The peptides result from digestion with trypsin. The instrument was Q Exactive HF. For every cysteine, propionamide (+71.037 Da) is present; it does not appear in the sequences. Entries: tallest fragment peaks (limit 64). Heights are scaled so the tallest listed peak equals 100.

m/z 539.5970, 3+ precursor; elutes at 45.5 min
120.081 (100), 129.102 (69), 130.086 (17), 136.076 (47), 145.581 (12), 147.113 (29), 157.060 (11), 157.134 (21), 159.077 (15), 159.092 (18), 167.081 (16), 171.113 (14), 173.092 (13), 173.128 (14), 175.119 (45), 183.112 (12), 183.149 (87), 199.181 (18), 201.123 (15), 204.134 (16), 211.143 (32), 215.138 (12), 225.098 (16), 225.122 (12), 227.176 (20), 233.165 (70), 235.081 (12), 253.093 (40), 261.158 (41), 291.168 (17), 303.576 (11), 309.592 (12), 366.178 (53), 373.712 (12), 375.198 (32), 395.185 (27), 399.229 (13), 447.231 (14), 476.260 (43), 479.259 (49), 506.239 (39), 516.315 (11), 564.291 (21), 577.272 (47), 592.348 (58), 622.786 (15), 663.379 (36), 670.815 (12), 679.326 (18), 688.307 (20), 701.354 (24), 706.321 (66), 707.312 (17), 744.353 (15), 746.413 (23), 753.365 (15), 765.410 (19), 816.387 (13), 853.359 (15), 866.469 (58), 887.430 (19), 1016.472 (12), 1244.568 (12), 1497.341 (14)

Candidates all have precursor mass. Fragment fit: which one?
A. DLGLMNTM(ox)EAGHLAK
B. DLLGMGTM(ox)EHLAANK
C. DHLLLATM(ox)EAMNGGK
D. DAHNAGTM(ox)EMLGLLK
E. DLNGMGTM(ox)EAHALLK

C, which is DHLLLATM(ox)EAMNGGK. b and y ions matched: 2 for A, 4 for B, 13 for C, 1 for D and 1 for E.

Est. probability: 0.99
Assigned peaks: y1-H2O = 129.10, y1-NH3 = 130.09, y1 = 147.11, y2 = 204.13, a2 = 225.10, b2-H2O = 235.08, b2 = 253.09, y3 = 261.16, b3 = 366.18, b7-H2O++ = 373.71, y4 = 375.20, b8-H2O++ = 447.23, b4 = 479.26, y5 = 506.24, y6 = 577.27, b5 = 592.35, b6 = 663.38, y7-H2O = 688.31, y7 = 706.32, b7-H2O = 746.41, y8 = 853.36